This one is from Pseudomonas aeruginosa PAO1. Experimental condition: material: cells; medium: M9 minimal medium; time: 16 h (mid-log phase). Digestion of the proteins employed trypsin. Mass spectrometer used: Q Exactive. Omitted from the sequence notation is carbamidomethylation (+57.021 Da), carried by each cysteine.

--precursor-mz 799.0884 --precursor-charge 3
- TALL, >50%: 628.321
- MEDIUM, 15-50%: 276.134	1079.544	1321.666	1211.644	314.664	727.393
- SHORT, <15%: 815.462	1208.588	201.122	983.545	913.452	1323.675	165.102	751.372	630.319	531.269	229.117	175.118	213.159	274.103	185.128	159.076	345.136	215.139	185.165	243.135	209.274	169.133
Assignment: LAEEAKLDLVEISADAVPPVCR
Confidence in the match: 90%
Also possible: nothing close
Elemental formula: C104H175N27O35S
Source protein: Translation initiation factor IF-3 (infC, Q9I0A0)
Position in protein: 49-70
Taxon: Pseudomonas aeruginosa
Measured neutral mass: 2394.243 Da
Order taken from the database: L1-A2, E3-L9, V10-E11, I12-A14, D15-A16, P19-C21
Fragment assignments: 628.321 is y5; 1211.644 is b11; 314.664 is y5++; 727.393 is y6; 201.122 is IS internal; 983.545 is b9; 913.452 is y8; 531.269 is y4; 229.117 is LD internal; 175.118 is y1; 213.159 is LV internal; 274.103 is SAD internal; 185.128 is b2; 159.076 is SA internal; 215.139 is EI-CO internal; 185.165 is LV-CO internal; 243.135 is EI internal
Probably co-isolated: FQIESQIETAFQR (2+, m/z 798.90): 276.134 is b2; 751.372 is y6; 1079.544 is y9; 1208.588 is y10; 1321.666 is y11